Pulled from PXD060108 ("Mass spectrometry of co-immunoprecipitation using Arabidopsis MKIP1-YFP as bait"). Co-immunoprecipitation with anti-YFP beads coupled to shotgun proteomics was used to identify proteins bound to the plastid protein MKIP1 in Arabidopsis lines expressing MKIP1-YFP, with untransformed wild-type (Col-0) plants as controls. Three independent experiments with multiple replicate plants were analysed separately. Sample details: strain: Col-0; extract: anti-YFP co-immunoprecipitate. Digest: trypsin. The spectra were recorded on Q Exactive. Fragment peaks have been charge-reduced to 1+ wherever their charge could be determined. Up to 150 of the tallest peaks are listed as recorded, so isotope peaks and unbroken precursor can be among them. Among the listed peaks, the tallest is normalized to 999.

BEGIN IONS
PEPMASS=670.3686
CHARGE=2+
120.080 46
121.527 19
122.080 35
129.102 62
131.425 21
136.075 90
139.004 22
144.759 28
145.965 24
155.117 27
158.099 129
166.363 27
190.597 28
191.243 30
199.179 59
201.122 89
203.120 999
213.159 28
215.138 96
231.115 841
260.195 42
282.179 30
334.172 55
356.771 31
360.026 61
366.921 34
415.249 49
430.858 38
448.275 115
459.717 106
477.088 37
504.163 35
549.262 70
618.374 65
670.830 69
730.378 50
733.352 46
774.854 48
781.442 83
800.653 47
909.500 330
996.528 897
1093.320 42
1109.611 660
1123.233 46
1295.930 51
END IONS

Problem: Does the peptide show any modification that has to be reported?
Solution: No modifications to list.

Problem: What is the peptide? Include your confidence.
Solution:
1) MVISGAYAVSTLK (prob. 0.99)

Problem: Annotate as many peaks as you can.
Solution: {"129.102": "y1-H2O", "136.075": "immonium Y", "201.122": "int IS", "203.120": "a2", "213.159": "int VI", "215.138": "int TL", "231.115": "b2", "260.195": "y2", "334.172": "int YAV", "448.275": "y4", "618.374": "y6", "781.442": "y7", "909.500": "y9", "996.528": "y10", "1109.611": "y11"}

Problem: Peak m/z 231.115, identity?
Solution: mz=231.115; ion=b2; description=the first 2 residues (MV), charge 1+

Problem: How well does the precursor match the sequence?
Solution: Theoretical m/z = 670.3681, thus error = +0.7 ppm.

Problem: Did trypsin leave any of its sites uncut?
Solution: Zero.